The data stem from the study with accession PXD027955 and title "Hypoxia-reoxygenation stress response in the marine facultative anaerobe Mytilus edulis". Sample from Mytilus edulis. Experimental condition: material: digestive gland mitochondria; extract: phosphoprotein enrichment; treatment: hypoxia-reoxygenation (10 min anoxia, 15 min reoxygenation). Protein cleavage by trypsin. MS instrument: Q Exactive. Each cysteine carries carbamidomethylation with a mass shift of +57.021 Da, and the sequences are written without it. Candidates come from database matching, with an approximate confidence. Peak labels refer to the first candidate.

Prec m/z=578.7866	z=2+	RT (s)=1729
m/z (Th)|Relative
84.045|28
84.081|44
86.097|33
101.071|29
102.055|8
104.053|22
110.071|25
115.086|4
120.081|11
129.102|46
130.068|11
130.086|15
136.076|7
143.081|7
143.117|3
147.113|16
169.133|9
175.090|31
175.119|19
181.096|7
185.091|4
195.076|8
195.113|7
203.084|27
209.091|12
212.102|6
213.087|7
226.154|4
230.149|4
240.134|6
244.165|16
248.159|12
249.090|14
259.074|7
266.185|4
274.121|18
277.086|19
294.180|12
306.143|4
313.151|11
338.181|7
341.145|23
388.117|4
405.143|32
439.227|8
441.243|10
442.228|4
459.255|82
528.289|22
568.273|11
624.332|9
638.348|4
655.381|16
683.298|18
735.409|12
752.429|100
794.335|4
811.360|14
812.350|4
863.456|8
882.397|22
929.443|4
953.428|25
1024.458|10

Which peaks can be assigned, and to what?
y1 +K 147.113, y2 +T 248.159, y4 +PN 459.255, y6 +PV 655.381, y7 +P 752.429, b2 +M(ox)E 277.086, b3 +Q 405.143, y1-H2O 129.102, y1-NH3 130.086, y2-H2O 230.149, y4-H2O 441.243, y4-NH3 442.228, y6-NH3 638.348, y7-NH3 735.409, y8-NH3 863.456, b2-CH4SO 213.087, b2-H2O 259.074, b3-CH4SO 341.145, b3-NH3 388.117, a2 249.090, int PPV 294.180, int PNT 313.151, imm(E-H2O) 84.045, imm(K-NH3) 84.081, imm(Q) 101.071, imm(E) 102.055, imm(M) 104.053

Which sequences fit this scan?
M(ox)EQPPVPNTK
Reliability: firm
Likely interfering peptide: MAAAQDETYR (2+, m/z 578.26): y1 175.119, b2 203.084, b3 274.121, y2 338.181, y3 439.227, y4 568.273, y5 683.298, y6 811.360, y7 882.397, y8 953.428